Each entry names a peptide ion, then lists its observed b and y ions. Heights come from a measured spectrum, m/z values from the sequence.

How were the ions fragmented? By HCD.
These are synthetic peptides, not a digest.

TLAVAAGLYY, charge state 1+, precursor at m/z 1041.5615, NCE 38
182.081	30	y1+
215.139	829	b2+
286.176	999	b3+
345.145	180	y2+
385.245	140	b4+
456.282	90	b5+
527.319	60	b6+
584.340	50	b7+

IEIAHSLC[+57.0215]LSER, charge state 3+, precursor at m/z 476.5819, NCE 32
175.119	180	y1+
243.134	430	b2+
282.661	30	b5++
304.162	40	y2+
326.177	20	b6++
332.658	10	y5++
356.218	10	b3+
391.194	250	y3+
501.245	999	y8++
504.278	250	y4+
536.764	410	y9++
564.314	20	b5+
593.306	330	y10++
651.346	50	b6+
657.827	430	y11++
664.308	420	y5+
764.430	10	b7+
777.392	360	y6+
864.424	999	y7+
924.461	20	b8+
1001.483	190	y8+
1072.520	120	y9+

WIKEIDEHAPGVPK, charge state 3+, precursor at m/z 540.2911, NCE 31
147.113	140	y1+
244.166	999	y2+
249.158	30	y5++
300.171	120	b2+
343.234	20	y3+
353.206	110	y7++
400.255	20	y4+
417.727	150	y8++
428.266	10	b3+
475.241	40	y9++
497.308	440	y5+
526.264	220	b8++
531.783	110	y10++
557.308	50	b4+
561.783	120	b9++
568.345	190	y6+
596.304	150	y11++
610.309	20	b10++
638.820	110	b11++
660.351	470	y12++
670.392	20	b5+
688.354	130	b12++
705.404	50	y7+
716.893	110	y13++
736.880	20	b13++
785.419	110	b6+
834.447	20	y8+
914.462	50	b7+
949.474	40	y9+
1062.558	30	y10+
1122.558	50	b9+
1191.600	30	y11+

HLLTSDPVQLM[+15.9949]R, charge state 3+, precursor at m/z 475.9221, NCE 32
175.119	130	y1+
251.150	340	b2+
322.154	50	y2+
364.234	110	b3+
380.213	80	y6++
382.701	120	b7++
435.238	170	y3+
465.282	60	b4+
552.314	60	b5+
563.297	679	y4+
662.365	120	y5+
667.341	999	b6+
759.418	50	y6+
764.394	100	b7+
863.462	20	b8+

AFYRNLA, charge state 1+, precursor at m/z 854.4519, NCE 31
219.113	320	b2+
382.176	230	b3+
538.277	889	b4+
636.346	170	y5+
652.320	440	b5+
765.404	170	b6+
783.415	999	y6+

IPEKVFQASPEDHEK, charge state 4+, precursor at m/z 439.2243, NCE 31
147.113	120	y1+
207.111	70	y3++
211.144	20	b2+
264.624	80	y4++
276.155	50	y2+
377.672	599	y6++
413.214	260	y3+
421.188	130	y7++
456.707	20	y8++
500.777	20	b9++
528.241	260	y4+
547.602	70	y14+++
657.284	180	y5+
707.852	50	y12++
754.337	999	y6+
772.373	70	y13++
841.369	280	y7+
912.406	210	y8+
1187.533	20	y10+

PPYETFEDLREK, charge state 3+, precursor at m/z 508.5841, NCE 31
147.113	340	y1+
195.113	30	b2+
273.174	679	y4++
276.155	20	y2+
330.687	160	y5++
358.176	40	b3+
395.209	90	y6++
432.257	140	y3+
468.743	60	y7++
487.219	210	b4+
519.267	70	y8++
545.341	390	y4+
583.788	130	y9++
588.266	440	b5+
624.798	40	b10++
660.367	470	y5+
665.320	330	y10++
689.320	130	b11++
713.846	999	y11++
735.335	210	b6+
789.410	420	y6+
864.377	60	b7+
936.479	80	y7+
979.404	180	b8+
1037.526	130	y8+
1166.569	100	y9+
1329.632	30	y10+

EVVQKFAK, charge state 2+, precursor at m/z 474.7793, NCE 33
147.113	300	y1+
218.150	140	y2+
229.118	909	b2+
328.187	50	b3+
360.724	170	y6++
365.218	320	y3+
456.245	20	b4+
493.313	320	y4+
621.372	370	y5+
720.440	999	y6+
731.409	40	b6+
802.446	40	b7+

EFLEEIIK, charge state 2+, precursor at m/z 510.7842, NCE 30
147.113	330	y1+
260.197	280	y2+
277.118	100	b2+
372.729	240	y6++
373.281	130	y3+
446.263	30	y7++
502.324	529	y4+
631.366	999	y5+
744.450	829	y6+
891.519	50	y7+